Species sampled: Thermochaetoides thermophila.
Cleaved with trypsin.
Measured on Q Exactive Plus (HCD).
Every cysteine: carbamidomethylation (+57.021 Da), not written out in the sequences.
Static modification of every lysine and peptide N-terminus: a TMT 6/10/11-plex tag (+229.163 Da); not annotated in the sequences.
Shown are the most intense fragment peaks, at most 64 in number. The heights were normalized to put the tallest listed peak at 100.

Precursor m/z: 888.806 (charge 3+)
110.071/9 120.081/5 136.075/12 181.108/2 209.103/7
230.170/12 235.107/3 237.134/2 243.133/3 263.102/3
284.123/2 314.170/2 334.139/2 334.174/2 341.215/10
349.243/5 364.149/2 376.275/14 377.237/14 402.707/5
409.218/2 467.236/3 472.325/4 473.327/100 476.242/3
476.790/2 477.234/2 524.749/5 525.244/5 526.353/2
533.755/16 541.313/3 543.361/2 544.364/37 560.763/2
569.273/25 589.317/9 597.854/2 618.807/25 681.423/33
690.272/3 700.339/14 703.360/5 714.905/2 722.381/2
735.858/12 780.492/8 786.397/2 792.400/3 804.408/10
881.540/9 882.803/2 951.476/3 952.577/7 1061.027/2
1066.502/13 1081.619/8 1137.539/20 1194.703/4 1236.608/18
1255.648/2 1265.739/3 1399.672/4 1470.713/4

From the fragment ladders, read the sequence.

For the precursor at m/z 888.806 in charge state 3+, the neutral mass is 2663.396 Da.

In the y series, reading runs from the C-terminus and begins at water plus a proton (19.018):
y1 376.275: +357.257 = K(+229.16)
y2 473.327: +97.052 = P
y3 544.364: +71.037 = A
y4 681.423: +137.059 = H
y5 780.492: +99.069 = V
y6 881.540: +101.048 = T
y7 952.577: +71.037 = A
y8 1081.619: +129.042 = E
y9 1194.703: +113.084 = L/I
y10 1265.739: +71.036 = A
Remainder from the last y ion to MH+: 1398.66 = a gap of unknown composition

Beginning at a proton (1.007), read the b ions from the N-terminus:
b1 377.237: +376.230 = F with the terminal +229.16
b3 589.317: +212.080 = possibly D + P (order not shown)
b4 703.360: +114.043 = N
b5 804.408: +101.048 = T
b6 951.476: +147.068 = F
b7 1066.502: +115.026 = D
b8 1137.539: +71.037 = A
b9 1236.608: +99.069 = V
b10 1399.672: +163.064 = Y
b11 1470.713: +71.041 = A

From these steps alone: F[212.080 Da]NTFDAVYALEATVHAPK. Leu and Ile weigh the same, so both are written L.

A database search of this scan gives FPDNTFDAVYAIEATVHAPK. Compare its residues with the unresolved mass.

The gap of 212.080 is PD, calculated 212.080.
Whole peptide: calculated 2663.400 Da, measured 2663.396.

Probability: 0.99
Peak labels:
110.071 immonium H
120.081 immonium F
136.075 immonium Y
181.108 int(HA-28)
209.103 int(HA)
230.170 whole tag
235.107 int(YA)
237.134 int(VH)
243.133 int(IE)
263.102 int(FD)
314.170 int(AIE)
334.139 int(FDA)
334.174 int(AVY)
341.215 y4^2
349.243 a1
364.149 int(TFD)
376.275 y1
377.237 b1
409.218 int(ATVH)
473.327 y2
476.790 y7^2
477.234 int(YAIE)
526.353 y3-18
541.313 y8^2
544.364 y3
589.317 b3
597.854 y9^2
681.423 y4
690.272 int(PDNTFD)
703.360 b4
714.905 y11^2
780.492 y5
786.397 b5-18
804.408 b5
881.540 y6
882.803 precursor-18^3
951.476 b6
952.577 y7
1061.027 b17^2
1066.502 b7
1081.619 y8
1137.539 b8
1194.703 y9
1236.608 b9
1265.739 y10
1399.672 b10
1470.713 b11